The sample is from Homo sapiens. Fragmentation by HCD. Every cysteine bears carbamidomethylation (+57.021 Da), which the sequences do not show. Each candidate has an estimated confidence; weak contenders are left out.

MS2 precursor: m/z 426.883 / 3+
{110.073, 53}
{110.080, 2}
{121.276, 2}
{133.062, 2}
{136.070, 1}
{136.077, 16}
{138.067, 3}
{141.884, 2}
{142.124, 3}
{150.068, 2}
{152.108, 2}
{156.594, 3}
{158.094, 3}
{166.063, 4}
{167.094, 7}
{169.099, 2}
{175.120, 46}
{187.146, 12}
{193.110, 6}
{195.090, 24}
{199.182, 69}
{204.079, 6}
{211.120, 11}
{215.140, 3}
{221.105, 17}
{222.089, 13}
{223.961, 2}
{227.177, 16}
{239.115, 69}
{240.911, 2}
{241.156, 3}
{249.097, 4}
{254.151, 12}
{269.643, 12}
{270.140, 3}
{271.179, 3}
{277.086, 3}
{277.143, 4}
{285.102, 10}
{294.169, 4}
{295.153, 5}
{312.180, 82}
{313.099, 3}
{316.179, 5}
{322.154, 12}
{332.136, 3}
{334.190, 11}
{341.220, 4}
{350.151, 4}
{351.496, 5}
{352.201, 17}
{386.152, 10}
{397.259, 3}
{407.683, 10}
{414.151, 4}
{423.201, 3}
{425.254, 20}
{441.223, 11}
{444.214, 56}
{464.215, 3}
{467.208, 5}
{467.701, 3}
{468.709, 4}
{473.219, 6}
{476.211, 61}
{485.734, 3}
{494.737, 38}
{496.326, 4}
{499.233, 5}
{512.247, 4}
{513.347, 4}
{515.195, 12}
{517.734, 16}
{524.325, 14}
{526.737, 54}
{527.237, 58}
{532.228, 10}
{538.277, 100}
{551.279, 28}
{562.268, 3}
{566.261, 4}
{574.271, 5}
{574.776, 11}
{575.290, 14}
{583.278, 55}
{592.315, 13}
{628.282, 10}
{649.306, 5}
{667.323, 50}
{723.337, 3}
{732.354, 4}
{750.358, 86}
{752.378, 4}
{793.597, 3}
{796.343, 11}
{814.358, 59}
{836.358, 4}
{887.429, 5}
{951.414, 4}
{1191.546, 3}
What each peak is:
mz,ion
175.120,y1
312.180,y2
156.594,y2^2
441.223,y3
538.277,y4
269.643,y4^2
667.323,y5
814.358,y6
407.683,y6^2
951.414,y7
476.211,y7^2
526.737,y8^2
351.496,y8^3
583.278,y9^2
227.177,b2
158.094,y1-17
294.169,y2-18
295.153,y2-17
649.306,y5-18
750.358,y6-64
796.343,y6-18
444.214,y7-64^2
467.208,y7-18^2
467.701,y7-17^2
494.737,y8-64^2
517.734,y8-18^2
551.279,y9-64^2
574.271,y9-18^2
199.182,a2
187.146,internal LT-28
211.120,internal TH-28
215.140,internal LT
221.105,internal TH-18
239.115,internal TH
277.086,internal M(ox)E
285.102,internal HM(ox)
334.190,internal LTH-18
352.201,internal LTH
386.152,internal THM(ox)
499.233,internal LTHM(ox)
515.195,internal THM(ox)E
110.073,immonium H
527.237,y8^2 M+1
Top candidate: ILTHM(ox)EPEHR
Est. probability: 0.99
Matched intensity: 78% | Cleavages seen: 9 of 9 | Protein's organism: Homo sapiens | Neutral mass: 1277.627 Da | Order not fixed by the main ion series: none